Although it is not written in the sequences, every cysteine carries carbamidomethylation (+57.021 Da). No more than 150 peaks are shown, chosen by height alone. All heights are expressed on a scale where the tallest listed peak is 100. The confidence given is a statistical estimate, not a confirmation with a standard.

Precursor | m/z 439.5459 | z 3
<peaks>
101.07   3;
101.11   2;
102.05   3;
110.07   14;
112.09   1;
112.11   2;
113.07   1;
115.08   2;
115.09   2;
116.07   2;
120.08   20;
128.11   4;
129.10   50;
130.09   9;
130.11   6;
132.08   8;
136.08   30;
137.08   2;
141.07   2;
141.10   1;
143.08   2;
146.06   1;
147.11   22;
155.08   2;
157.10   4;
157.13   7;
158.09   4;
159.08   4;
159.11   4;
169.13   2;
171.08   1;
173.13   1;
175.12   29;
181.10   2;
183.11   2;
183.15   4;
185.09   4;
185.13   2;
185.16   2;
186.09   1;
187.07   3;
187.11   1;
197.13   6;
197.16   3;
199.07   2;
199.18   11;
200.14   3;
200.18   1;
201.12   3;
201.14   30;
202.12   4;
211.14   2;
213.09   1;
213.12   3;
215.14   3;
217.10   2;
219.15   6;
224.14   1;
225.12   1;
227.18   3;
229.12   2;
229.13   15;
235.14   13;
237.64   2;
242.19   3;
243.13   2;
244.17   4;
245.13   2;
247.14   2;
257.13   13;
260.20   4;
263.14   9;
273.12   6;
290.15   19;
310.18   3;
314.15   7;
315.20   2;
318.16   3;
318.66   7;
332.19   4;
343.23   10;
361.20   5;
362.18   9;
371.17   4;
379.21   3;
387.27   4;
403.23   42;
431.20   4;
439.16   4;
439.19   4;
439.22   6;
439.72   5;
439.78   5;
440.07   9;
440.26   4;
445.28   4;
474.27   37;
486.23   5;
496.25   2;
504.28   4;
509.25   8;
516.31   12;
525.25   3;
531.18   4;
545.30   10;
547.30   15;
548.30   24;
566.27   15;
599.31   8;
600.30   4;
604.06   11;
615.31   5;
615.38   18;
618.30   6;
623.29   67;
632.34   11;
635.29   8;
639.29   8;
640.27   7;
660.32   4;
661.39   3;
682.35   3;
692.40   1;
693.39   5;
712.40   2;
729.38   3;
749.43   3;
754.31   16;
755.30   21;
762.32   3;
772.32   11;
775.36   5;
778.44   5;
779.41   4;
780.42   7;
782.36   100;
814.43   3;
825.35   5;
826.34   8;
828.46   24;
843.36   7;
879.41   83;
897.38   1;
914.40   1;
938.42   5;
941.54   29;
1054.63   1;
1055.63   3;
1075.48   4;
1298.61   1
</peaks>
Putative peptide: QIHYDDAAIDR
Probability correct: 0.99
Modified residues: none; Monoisotopic mass: 1315.6157 Da; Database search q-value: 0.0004; Measured neutral mass: 1315.616 Da
Fragment ions: 403.23 = y3; 474.27 = y4; 136.08 = Y immonium; 175.12 = y1; 755.30 = b6-17; 290.15 = y2; 754.31 = b6-18; 110.07 = H immonium; 772.32 = b6; 545.30 = y5; 362.18 = b3-17; 639.29 = b5-18; 826.34 = b7-17; 640.27 = b5-17; 843.36 = b7; 273.12 = y2-17; 825.35 = b7-18; 775.36 = y7; 361.20 = b3-18; 938.42 = y8; 531.18 = internal-HYDD; 158.09 = y1-17; 202.12 = y3(2+); 1075.48 = y9; 660.32 = y6; 101.07 = a1; 379.21 = b3; 525.25 = b4-17; 237.64 = y4(2+); 137.08 = Y immonium isotope; 112.09 = R-17 immonium; 914.40 = b8; 897.38 = b8-17; 224.14 = b2-18; 225.12 = b2-17

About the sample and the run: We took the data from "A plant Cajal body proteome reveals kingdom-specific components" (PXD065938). The sample comes from Nicotiana benthamiana. The protein sample was treated with trypsin for digestion. Where isotope peaks gave a fragment's charge, it was converted to its singly charged m/z.